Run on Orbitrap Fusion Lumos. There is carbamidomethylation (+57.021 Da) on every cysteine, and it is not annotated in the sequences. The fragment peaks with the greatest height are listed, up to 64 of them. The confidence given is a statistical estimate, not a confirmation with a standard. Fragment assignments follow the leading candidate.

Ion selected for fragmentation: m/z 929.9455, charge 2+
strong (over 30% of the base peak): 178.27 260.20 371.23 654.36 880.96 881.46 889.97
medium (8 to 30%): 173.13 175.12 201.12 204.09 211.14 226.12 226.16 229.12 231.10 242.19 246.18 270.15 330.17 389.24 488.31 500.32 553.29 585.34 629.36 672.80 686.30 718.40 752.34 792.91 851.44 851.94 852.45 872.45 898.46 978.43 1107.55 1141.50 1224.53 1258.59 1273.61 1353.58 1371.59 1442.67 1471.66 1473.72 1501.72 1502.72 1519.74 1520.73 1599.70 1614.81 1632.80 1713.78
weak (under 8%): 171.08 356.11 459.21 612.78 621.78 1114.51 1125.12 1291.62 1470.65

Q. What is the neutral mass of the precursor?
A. It is 1857.876 Da, since (m/z − 1.00728) × 2 gives that value.

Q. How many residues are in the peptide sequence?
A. Its length is 15 residues.

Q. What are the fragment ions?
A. {"173.13": "a_2", "201.12": "b_2", "229.12": "int(EV)", "231.10": "int(TE)", "242.19": "y_2-H2O", "260.20": "y_2", "330.17": "b_3", "371.23": "y_3-H2O", "389.24": "y_3", "459.21": "int(TEVE)", "488.31": "y_4", "585.34": "b_5", "612.78": "b_10-H2O++", "621.78": "b_10++", "654.36": "b_6-H3PO4", "686.30": "b_11++", "718.40": "y_6", "752.34": "b_6", "880.96": "precursor-H3PO4++", "881.46": "y_7", "978.43": "b_8", "1107.55": "y_9", "1141.50": "b_9", "1224.53": "b_10-H2O", "1273.61": "b_11-H3PO4", "1353.58": "b_11-H2O", "1371.59": "b_11", "1442.67": "a_12", "1470.65": "b_12", "1471.66": "b_12 iso1", "1501.72": "b_13-H3PO4", "1502.72": "b_13-H3PO4 iso1", "1599.70": "b_13", "1614.81": "b_14-H3PO4"}

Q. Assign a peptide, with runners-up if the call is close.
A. SLEVRS(+79.97)PEYTEVELK
Match probability: 0.99
Other possibilities: none

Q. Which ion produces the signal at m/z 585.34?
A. m/z: 585.34 | Ion: b_5 | Description: the first 5 residues (SLEVR), charge 1+

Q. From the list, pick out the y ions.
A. y2, y3, y4, y6, y7 and y9.